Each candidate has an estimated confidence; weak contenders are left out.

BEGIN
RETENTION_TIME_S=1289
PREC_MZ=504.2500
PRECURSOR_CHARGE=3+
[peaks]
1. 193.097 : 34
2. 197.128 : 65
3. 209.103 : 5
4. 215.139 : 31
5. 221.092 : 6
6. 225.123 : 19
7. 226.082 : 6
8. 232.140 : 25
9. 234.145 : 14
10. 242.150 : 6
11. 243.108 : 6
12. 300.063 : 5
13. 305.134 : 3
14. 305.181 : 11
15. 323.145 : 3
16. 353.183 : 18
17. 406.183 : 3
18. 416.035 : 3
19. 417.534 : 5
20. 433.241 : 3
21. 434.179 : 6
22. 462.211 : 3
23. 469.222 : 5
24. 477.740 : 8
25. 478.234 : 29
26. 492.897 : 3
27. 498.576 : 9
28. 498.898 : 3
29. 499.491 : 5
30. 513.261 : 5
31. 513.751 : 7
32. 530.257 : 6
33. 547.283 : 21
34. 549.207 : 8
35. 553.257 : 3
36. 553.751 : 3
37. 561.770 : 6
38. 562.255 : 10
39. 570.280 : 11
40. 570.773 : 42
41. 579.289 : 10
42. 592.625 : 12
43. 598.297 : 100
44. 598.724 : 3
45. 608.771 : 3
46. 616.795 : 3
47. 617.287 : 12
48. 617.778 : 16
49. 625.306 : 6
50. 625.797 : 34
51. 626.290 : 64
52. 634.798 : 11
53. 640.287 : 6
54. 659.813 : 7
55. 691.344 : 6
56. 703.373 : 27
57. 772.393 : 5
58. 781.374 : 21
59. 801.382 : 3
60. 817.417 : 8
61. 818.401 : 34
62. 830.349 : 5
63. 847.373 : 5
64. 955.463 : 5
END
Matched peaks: y2+ = 234.145 | y3+ = 305.181 | y4+ = 433.241 | y5+ = 547.283 | y7+ = 703.373 | y8+ = 818.401 | y9+ = 955.463 | y9++ = 478.234 | y10++ = 513.751 | y11++ = 570.773 | y12++ = 634.798 | y13++ = 691.344 | y5-NH3+ = 530.257 | y11-H2O++ = 561.770 | y11-NH3++ = 562.255 | y12-H2O++ = 625.797 | y12-NH3++ = 626.290 | b2-H2O+ = 225.123 | b3-H2O+ = 353.183 | b8-H2O+ = 847.373 | a2+ = 215.139 | internal AH = 209.103 | internal LQ = 242.150 | internal QN = 243.108 | internal NAH = 323.145
Match: ELQNAHN[Deamidated]GVNQASK - 99%
Molecular formula: C61H99N21O24 | Monoisotopic mass: 1509.7172 Da | Precursor mass error: +7.3 ppm | Bonds covered: 11 of 13 | Protein match: Suprabasin (SBSN, Q6UWP8) | Position in protein: 526-539 | Residues the ladder does not order: G8-V9, S13-K14

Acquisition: Origin (species): Homo sapiens. Sample details: material: exosomes (extracellular vesicles) from AML blasts; clinical group: acute myeloid leukemia; method: LC-MS/MS, Q Exactive. The digest was prepared with trypsin. Fragmentation: HCD.